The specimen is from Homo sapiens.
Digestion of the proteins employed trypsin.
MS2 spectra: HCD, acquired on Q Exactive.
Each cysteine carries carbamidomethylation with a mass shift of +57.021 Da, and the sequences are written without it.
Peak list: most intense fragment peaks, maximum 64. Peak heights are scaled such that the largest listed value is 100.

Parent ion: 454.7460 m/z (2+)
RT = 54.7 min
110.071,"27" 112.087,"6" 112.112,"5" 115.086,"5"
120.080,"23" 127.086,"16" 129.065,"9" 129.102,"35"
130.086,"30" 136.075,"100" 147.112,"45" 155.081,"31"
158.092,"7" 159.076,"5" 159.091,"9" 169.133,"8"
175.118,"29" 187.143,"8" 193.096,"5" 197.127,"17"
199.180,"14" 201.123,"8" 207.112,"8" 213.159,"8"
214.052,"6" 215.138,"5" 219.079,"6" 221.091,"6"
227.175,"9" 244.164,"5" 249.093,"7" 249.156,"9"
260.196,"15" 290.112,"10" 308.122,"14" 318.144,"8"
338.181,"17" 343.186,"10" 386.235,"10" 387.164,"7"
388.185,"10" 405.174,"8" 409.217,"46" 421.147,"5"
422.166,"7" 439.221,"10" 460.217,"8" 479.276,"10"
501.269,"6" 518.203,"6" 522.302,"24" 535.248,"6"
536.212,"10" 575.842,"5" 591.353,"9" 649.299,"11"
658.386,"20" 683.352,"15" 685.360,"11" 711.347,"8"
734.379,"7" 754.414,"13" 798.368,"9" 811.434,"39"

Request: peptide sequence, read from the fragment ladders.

Precursor at m/z 454.7460 and 2+, hence neutral mass 907.477 Da.

y-ion series, C-terminus onward, starting at 19.018 (water plus a proton):
y1 147.112: +128.094 = K
y2 260.196: +113.084 = L/I
y(n) 591.353: +331.157 = an open gap
y(n) 754.414: +163.061 = Y
y(n) 811.434: +57.020 = G
Step from the last y ion to MH+: 97.05 = P

b series, read from the N-terminus, beginning at a proton (1.007):
b2 155.081: +154.074 = possibly G + P
b3 318.144: +163.063 = Y
b4 405.174: +87.030 = S
b5 536.212: +131.038 = M
b6 649.299: +113.087 = L/I
The whole peptide (MH+ - H2O) lies 241.18 above the last b ion, matching possibly K + L/I

Spectrum assigned to PGYSMIIK (calc. 907.484 Da). The ladders do not distinguish L from I.

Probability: 0.99
Peak assignments:
127.086 a(2)
129.102 y(1)-H2O
130.086 y(1)-NH3
136.075 immonium Y
147.112 y(1)
155.081 b(2)
260.196 y(2)
290.112 int. GYS-H2O
308.122 int. GYS
318.144 b(3)
387.164 b(4)-H2O
405.174 b(4)
518.203 b(5)-H2O
536.212 b(5)
591.353 y(5)
649.299 b(6)
754.414 y(6)
811.434 y(7)